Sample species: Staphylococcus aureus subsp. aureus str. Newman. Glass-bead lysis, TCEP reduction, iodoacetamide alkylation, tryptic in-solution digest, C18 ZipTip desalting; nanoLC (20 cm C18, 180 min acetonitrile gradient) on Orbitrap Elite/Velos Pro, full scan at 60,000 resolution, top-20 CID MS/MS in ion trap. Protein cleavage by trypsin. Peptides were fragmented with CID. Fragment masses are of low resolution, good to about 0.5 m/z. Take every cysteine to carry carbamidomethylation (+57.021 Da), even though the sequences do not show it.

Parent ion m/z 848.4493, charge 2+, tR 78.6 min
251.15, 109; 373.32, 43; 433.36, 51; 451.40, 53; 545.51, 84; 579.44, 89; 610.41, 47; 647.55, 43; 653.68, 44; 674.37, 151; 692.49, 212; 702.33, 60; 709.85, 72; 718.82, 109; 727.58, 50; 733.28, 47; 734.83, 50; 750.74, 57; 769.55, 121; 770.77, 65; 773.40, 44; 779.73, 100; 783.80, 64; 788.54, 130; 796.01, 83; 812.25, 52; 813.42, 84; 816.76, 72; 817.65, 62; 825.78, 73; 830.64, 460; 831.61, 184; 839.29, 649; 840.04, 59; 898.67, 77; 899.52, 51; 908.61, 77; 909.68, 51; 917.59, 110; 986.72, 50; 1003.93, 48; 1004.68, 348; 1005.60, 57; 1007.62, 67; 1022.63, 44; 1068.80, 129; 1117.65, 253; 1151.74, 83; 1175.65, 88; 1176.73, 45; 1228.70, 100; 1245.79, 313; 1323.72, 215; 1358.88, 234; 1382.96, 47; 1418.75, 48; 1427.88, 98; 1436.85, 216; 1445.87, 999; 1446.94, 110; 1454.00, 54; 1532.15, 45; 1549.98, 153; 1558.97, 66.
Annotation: 373.32 y3 +IIK, 545.51 y5 +GD, 674.37 y6 +E, 788.54 y7 +N, 917.59 y8 +E, 1004.68 y9 +S, 1117.65 y10 +L, 1245.79 y11 +Q, 1358.88 y12 +I, 1445.87 y13 +S, 1558.97 y14 +L, 251.15 b2 +HL, 451.40 b4 +SI, 579.44 b5 +Q, 692.49 b6 +L, 908.61 b8 +SE, 1022.63 b9 +N, 1151.74 b10 +E, 1323.72 b12 +GD, 1436.85 b13 +I, 1549.98 b14 +I, 986.72 y9-H2O, 1228.70 y11-NH3, 1427.88 y13-H2O, 433.36 b4-H2O, 1418.75 b13-H2O, 839.29 precursor-H2O 2+, 909.68 b8 isotope, 1446.94 y13 isotope
Putative peptide: HLSIQLSENEGDIIK
Match probability: 0.99
PTMs: none
Calculated mass: 1694.8839 Da
Mass error: +0.1 ppm
Cleavages seen: 13 of 14
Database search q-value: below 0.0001
Protein match: Putative lipid kinase NWMN_0695 (NWMN_0695, A6QF35)
Taxon: Staphylococcus aureus
Residues the ladder does not order: G11-D12